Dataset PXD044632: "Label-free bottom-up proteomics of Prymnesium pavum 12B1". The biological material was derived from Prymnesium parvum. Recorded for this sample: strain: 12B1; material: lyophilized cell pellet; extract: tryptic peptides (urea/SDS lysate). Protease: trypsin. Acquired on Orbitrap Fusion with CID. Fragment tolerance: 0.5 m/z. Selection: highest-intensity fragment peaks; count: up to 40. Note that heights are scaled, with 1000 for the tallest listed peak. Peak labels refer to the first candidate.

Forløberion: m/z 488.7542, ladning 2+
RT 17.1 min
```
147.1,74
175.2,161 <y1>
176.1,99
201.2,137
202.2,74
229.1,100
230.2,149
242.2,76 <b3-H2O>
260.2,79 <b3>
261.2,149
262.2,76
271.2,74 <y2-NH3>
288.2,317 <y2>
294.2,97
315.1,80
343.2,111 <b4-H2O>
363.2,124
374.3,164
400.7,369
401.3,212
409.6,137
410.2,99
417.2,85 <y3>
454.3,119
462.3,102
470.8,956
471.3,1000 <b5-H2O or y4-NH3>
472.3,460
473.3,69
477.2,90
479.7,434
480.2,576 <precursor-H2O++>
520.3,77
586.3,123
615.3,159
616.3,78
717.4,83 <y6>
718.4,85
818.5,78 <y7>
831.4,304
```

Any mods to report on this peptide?
None to report.

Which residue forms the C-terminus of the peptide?
R, that is, arginine.

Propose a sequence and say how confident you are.
ASTTQAELR
Match probability: 99%

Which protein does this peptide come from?
Mitogen-activated protein kinase (AB1Y20_007228, A0AB34IWJ5), residues 354 to 362.

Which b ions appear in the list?
b3.

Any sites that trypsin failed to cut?
Missed sites: 0.

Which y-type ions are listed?
y1, y2, y3, y6 and y7.